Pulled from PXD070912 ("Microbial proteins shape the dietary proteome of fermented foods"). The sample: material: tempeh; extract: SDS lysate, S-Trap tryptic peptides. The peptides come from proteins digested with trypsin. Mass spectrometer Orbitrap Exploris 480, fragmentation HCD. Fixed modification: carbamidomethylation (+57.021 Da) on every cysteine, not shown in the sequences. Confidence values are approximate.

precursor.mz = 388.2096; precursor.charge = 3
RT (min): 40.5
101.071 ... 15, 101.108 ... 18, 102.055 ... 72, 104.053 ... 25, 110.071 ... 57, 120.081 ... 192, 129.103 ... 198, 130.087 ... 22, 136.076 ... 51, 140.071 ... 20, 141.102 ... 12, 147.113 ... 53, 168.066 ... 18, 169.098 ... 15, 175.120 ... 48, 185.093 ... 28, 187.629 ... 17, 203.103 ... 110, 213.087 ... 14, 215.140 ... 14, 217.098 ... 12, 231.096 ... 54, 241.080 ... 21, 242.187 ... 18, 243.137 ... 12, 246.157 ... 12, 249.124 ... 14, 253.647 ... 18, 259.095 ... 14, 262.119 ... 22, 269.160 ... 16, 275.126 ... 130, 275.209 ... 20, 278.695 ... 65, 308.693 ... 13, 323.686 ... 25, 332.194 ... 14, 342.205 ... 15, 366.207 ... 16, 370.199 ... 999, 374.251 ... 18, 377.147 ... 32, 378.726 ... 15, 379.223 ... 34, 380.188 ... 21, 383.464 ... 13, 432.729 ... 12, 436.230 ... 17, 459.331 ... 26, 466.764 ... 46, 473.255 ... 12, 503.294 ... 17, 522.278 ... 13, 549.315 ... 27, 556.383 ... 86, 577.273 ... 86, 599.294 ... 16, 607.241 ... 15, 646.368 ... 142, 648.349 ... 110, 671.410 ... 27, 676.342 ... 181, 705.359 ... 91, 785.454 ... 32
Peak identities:
| m/z | ion |
|---|---|
| 147.113 | y(1)+ |
| 275.209 | y(2)+ |
| 459.331 | y(4)+ |
| 556.383 | y(5)+ |
| 278.695 | y(5)++ |
| 671.410 | y(6)+ |
| 785.454 | y(7)+ |
| 466.764 | y(8)++ |
| 231.096 | b(2)+ |
| 607.241 | b(5)+ |
| 129.103 | y(1)-H2O+ |
| 130.087 | y(1)-NH3+ |
| 522.278 | y(9)-H2O++ |
| 213.087 | b(2)-H2O+ |
| 203.103 | a(2)+ |
| 377.147 | internal-FND |
| 101.108 | immonium K |
| 102.055 | immonium E |
| 120.081 | immonium F |
Best hit: TEFNDPALKK (prob. 99%)
PTMs: none; Elemental formula: C52H83N13O17; Precursor error: +3.4 ppm; Matched intensity: 30%; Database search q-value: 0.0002